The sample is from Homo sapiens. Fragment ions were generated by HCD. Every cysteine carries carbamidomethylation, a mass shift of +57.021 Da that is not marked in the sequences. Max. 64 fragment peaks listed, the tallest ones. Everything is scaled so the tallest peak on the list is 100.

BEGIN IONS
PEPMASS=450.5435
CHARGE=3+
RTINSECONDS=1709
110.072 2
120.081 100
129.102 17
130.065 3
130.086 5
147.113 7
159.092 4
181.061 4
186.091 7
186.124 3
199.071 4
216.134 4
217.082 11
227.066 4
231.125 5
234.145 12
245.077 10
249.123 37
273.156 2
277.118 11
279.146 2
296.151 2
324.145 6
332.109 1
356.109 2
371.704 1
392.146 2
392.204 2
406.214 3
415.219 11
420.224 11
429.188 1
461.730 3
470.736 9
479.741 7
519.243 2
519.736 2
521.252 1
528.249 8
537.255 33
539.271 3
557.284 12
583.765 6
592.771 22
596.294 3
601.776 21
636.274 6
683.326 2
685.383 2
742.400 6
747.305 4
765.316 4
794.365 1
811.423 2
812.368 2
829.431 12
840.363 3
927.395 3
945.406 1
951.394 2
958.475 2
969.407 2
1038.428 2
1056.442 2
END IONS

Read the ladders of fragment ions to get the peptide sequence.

The precursor, m/z 450.5435 with charge state 3+, has neutral mass 1348.609 Da.

For the y series, read from the C-terminus and start from water plus a proton (19.018):
y1 147.113: +128.095 = K
y2 234.145: +87.032 = S
y3 420.224: +186.079 = W
y4 557.284: +137.060 = H
y5 685.383: +128.099 = K
y6 742.400: +57.017 = G
y7 829.431: +87.031 = S
y8 958.475: +129.044 = E
Gap from the last y ion to MH+: 391.14 = an unassigned stretch

b-ion series, N-terminus onward, starting at 1.007 (a proton):
b2 277.118: +276.111 = a gap that could be E + F
b3 392.146: +115.028 = D

Putting the steps together: [276.111]DESGKHWSK. This is not a full sequence.

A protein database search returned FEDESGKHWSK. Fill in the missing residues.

276.111 = FE (calculated 276.111)
Calculated mass 1348.605 Da; observed 1348.609 Da.

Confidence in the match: 99%
What each peak is: 110.072 = imm(H), 120.081 = imm(F), 129.102 = y1-H2O, 130.086 = y1-NH3, 147.113 = y1, 159.092 = imm(W), 186.124 = int. GK, 199.071 = int. ES-H2O, 216.134 = y2-H2O, 217.082 = int. ES, 227.066 = int. ED-H2O, 234.145 = y2, 245.077 = int. ED, 249.123 = a2, 273.156 = int. SGK, 277.118 = b2, 279.146 = y4++, 296.151 = int. HW-CO, 324.145 = int. HW, 332.109 = int. DES, 371.704 = y6++, 392.146 = b3, 406.214 = y7-H2O++, 415.219 = y7++, 420.224 = y3, 470.736 = y8-H2O++, 479.741 = y8++, 528.249 = y9-H2O++, 537.255 = y9++, 539.271 = y4-H2O, 557.284 = y4, 592.771 = y10-H2O++, 601.776 = y10++, 685.383 = y5, 742.400 = y6, 811.423 = y7-H2O, 829.431 = y7, 958.475 = y8